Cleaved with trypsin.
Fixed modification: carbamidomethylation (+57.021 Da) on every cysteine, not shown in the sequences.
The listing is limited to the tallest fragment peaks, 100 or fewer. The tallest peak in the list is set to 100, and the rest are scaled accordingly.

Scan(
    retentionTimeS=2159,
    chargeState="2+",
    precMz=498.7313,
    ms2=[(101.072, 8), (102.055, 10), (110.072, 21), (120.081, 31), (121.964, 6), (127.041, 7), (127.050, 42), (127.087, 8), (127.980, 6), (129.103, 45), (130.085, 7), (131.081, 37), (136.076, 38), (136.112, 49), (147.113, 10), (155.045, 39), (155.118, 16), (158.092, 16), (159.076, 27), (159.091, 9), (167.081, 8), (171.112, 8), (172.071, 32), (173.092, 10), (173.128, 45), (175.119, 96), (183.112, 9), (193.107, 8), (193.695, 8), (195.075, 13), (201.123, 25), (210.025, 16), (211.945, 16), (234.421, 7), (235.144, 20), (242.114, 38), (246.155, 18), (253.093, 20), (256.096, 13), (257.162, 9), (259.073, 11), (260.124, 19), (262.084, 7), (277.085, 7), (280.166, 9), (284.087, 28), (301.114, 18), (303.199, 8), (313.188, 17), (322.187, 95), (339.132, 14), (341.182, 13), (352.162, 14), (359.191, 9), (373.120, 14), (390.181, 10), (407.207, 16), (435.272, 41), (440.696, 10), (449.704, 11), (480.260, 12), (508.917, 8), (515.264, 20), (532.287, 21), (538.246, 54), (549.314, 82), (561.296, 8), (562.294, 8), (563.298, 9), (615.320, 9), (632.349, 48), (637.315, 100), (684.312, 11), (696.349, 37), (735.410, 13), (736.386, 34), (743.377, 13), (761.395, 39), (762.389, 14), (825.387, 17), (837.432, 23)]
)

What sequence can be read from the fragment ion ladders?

The 2+ precursor at m/z 498.7313 corresponds to a neutral mass of 995.448 Da.

y series | from C-terminus | start H2O + H+ (19.018):
y1 175.119: +156.101 = R
y2 322.187: +147.068 = F
y3 435.272: +113.085 = L/I
y4 549.314: +114.042 = N
y5 696.349: +147.035 = M(+15.99)
y6 825.387: +129.038 = E
Last y ion to MH+: 171.07 = a gap that may be G + N (this step gives no order)

b ions: N-terminus first, starting mass one proton (1.007):
b2 172.071: +171.064 = a gap that may be G + N (this step gives no order)
b3 301.114: +129.043 = E

Combined: [gap 171.064]EM[+15.9949]NLFR. These steps give only the mass of each gap. Read L as L or I.

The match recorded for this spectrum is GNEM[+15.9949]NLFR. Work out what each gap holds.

- GN: calculated 171.064, observed 171.064
Peptide mass: 995.449 Da (calculated).

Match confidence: 0.99
Matched peaks:
- 175.12: y1
- 322.19: y2
- 435.27: y3
- 549.31: y4
- 696.35: y5
- 825.39: y6
- 172.07: b2
- 301.11: b3
- 158.09: y1-NH3
- 532.29: y4-NH3
- 632.35: y5-CH4SO
- 761.40: y6-CH4SO
- 155.05: b2-NH3
- 284.09: b3-NH3
- 102.06: immonium E
- 120.08: immonium F
Probably mixed in: SATVVMMTR, 2+, precursor 498.25. Ions: b2 159.08, b3 260.12, b4 359.19, y3 407.21, y4 538.25, y5 637.32, y6 736.39, y7 837.43